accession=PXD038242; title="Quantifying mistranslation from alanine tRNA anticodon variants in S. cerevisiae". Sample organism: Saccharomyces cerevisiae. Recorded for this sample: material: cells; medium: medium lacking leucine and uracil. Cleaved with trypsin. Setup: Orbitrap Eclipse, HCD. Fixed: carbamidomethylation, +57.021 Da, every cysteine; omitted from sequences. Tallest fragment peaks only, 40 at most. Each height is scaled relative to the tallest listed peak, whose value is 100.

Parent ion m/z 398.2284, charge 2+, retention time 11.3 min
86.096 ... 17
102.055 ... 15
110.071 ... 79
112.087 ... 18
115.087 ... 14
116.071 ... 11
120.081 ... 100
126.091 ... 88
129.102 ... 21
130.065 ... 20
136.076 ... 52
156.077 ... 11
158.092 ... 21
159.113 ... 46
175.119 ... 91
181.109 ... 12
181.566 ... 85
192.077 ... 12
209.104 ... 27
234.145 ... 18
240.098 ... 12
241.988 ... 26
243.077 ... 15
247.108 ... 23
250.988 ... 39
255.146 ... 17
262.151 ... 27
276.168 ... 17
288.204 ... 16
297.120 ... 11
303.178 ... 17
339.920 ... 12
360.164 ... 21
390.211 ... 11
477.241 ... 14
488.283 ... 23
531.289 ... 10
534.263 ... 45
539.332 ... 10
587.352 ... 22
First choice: AHVAEIR (0.95)
Mods: none | Elemental formula: C34H58N12O10 | Theoretical neutral mass: 794.4399 Da | Matched intensity: 30% | Bonds covered: 4 of 6 | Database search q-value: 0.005 | Stretches of unproven order: A1-H2, A4-E5
Peak labels:
y1: 175.12
y2: 288.20
y4: 488.28
y5: 587.35
b2: 209.10
y1-NH3: 158.09
a2: 181.11
L/I immonium: 86.10
E immonium: 102.06
H immonium: 110.07
R-NH3 immonium: 112.09